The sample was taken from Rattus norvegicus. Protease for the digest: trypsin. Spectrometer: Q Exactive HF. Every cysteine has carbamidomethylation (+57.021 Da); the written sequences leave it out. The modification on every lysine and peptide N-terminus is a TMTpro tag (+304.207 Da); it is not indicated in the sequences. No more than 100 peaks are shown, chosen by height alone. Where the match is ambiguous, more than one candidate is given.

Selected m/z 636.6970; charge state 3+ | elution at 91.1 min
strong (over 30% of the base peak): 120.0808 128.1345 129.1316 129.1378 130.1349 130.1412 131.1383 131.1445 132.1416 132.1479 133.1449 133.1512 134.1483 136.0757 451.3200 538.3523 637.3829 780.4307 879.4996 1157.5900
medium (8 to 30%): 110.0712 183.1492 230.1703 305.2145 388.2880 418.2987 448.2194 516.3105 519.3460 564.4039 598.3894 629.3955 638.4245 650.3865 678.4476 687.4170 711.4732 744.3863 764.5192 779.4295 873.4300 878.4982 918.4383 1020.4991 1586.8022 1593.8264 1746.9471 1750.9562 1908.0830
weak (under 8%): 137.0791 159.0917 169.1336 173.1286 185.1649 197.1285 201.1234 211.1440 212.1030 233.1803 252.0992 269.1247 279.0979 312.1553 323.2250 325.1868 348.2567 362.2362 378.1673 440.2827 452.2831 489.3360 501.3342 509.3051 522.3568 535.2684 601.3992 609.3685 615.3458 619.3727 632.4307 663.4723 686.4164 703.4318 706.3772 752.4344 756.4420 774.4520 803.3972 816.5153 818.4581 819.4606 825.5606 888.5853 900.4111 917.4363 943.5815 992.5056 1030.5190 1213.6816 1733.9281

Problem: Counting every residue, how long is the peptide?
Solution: 10 residues in total.

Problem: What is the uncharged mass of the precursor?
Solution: Result 1907.069 Da; calc: (m/z − 1.00728) × 3.

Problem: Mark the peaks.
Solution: 451.32 y1, 564.40 y2, 678.45 y3, 888.59 y5, 452.28 b1, 615.35 b2, 744.39 b3, 873.43 b4, 1020.50 b5, 992.51 a5, 1908.08 precursor, 325.19 PIN internal, 120.08 immonium F, 136.08 immonium Y, 305.21 cleaved tag, 128.13 reporter ion, 129.13 reporter ion, 129.14 reporter ion, 130.13 reporter ion, 130.14 reporter ion, 131.14 reporter ion, 131.14 reporter ion, 132.14 reporter ion, 132.15 reporter ion, 133.14 reporter ion, 133.15 reporter ion, 134.15 reporter ion, 137.08 immonium Y 13C

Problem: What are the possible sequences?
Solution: FYEEFPINLK
Est. probability: 0.99

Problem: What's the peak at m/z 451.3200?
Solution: m/z 451.3200 is assigned as y1, that is, the last residue (K), charge 1+.